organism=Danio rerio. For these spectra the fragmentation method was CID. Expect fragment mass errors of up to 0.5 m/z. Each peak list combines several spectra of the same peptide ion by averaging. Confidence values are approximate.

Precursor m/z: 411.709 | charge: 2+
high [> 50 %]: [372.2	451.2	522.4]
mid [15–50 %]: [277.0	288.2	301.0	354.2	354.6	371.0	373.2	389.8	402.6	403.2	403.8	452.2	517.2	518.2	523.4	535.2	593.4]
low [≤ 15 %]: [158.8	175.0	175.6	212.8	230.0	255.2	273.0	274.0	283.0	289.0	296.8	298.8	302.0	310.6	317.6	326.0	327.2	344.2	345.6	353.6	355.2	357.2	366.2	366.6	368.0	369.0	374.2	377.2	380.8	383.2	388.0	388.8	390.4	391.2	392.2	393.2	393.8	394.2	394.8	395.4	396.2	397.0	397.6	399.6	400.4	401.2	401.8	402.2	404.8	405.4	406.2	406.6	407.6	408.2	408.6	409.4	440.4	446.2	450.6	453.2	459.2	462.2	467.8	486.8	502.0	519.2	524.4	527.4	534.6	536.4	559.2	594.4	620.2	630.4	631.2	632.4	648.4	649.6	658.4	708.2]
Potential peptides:
* GGDAAYLR (99%)
Mods: none | Chemical formula: C35H55N11O12 | Theoretical neutral mass: 821.4032 Da | Share of listed intensity explained: 45% | Backbone bonds with an ion: 6 of 7
Ions assigned: 175.0 is y1+; 230.0 is b3+; 283.0 is b4-H2O+; 288.2 is y2+; 301.0 is b4+; 372.2 is b5+; 373.2 is b5+ iso1; 383.2 is y7++; 402.6 is precursor-H2O++; 451.2 is y3+; 452.2 is y3+ iso1; 517.2 is b6-H2O+; 518.2 is b6-H2O+ iso1; 522.4 is y4+; 523.4 is y4+ iso1; 535.2 is b6+; 593.4 is y5+; 594.4 is y5+ iso1; 648.4 is b7+